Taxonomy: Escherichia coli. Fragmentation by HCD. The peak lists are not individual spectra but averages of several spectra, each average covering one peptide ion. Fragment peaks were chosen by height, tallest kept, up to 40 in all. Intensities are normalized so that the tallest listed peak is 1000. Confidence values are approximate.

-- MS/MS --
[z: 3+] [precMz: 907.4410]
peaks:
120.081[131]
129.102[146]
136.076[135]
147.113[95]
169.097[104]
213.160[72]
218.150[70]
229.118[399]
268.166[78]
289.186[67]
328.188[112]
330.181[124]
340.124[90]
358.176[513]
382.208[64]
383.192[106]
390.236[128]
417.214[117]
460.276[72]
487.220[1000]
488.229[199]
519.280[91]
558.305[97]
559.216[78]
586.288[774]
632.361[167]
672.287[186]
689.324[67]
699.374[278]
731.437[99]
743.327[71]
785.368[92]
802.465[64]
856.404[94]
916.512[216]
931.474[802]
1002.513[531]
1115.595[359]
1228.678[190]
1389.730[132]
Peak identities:
- y1, 147.113
- y2, 218.150
- y3, 289.186
- y4, 390.236
- y5, 519.280
- y6, 632.361
- y7, 731.437
- y8, 802.465
- y9, 916.512
- y14, 1389.730
- y1-H2O, 129.102
- b5-H2O, 559.216
- b6-H2O, 672.287
- immonium F, 120.081
Suggested sequence: EN(deam)NFALPAVN(deam)C(cam)VGTDSINAVLETAAK
Confidence: 0.50
Also possible: ENN(deam)FALPAVN(deam)C(cam)VGTDSINAVLETAAK, probability 0.40
Positional isomers that this scan does not fully resolve.
Protein's organism: Escherichia coli